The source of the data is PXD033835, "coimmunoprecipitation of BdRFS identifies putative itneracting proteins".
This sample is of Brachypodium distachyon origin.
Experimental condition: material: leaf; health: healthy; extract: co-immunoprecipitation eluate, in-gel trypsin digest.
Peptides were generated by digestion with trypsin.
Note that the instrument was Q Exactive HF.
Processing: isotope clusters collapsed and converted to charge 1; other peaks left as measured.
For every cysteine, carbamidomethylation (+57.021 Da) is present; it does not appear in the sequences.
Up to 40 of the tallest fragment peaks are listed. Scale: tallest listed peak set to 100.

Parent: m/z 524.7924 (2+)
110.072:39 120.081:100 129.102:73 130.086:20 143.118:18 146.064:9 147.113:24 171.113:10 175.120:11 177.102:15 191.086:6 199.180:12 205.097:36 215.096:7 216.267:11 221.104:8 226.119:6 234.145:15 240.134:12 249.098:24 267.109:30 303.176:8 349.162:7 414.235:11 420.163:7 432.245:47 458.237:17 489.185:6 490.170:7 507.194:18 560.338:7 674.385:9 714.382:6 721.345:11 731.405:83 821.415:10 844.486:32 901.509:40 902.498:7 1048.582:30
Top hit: FGLGNKPTSK (99%)
Modified residues: none; Molecular formula: C47H77N13O14; Monoisotopic mass: 1047.5713 Da; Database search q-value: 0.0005; Protein: inorganic diphosphatase (LOC100829807, I1IET3); Precursor neutral mass: 1047.570 Da
Explained peaks:
147.113 → y1 +K
234.145 → y2 +S
432.245 → y4 +PT
560.338 → y5 +K
674.385 → y6 +N
731.405 → y7 +G
844.486 → y8 +L
901.509 → y9 +G
205.097 → b2 +FG
129.102 → y1-H2O
130.086 → y1-NH3
414.235 → y4-H2O
177.102 → a2
1048.582 → p
143.118 → internal GL-CO
171.113 → internal GL
120.081 → imm. F